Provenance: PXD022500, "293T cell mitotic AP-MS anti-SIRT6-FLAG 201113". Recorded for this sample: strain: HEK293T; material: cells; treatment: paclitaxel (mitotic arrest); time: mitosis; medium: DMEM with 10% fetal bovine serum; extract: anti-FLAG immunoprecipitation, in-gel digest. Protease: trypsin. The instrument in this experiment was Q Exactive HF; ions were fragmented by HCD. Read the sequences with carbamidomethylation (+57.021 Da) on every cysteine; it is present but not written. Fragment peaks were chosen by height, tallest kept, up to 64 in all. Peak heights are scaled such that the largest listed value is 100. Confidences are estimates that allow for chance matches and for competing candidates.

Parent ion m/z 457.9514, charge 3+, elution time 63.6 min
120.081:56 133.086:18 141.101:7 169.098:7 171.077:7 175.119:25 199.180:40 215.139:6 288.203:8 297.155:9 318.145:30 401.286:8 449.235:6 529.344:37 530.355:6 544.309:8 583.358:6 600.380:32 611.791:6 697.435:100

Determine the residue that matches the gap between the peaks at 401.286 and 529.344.
Gap of 128.058 observed, consistent with residue mass 128.059 for glutamine (Q).

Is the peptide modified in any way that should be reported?
Modifications to report: none.

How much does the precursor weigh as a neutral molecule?
M = (m/z − 1.00728) × 3 = 1370.832 Da.

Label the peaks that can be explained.
ion	m/z
y1 +R	175.119
y2 +L	288.203
y3 +L	401.286
y4 +Q	529.344
y5 +A	600.380
y6 +P	697.435
y5-NH3	583.358
b5-H2O	544.309
a2	199.180
int(PA-CO)	141.101
int(PA)	169.098
int(LT)	215.139
int(PAQ)	297.155
int(LTSF)	449.235
immonium F	120.081

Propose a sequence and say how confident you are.
LLTSFLPAQLLR
Confidence in the match: very strong, 99%
Not ruled out: n/a

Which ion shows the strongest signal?
What appears at m/z 697.435 is y6, namely the last 6 residues (PAQLLR), charge 1+.

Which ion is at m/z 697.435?
m/z 697.435 represents y6, namely the last 6 residues (PAQLLR), charge 1+.

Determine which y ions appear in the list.
y1, y2, y3, y4, y5 and y6.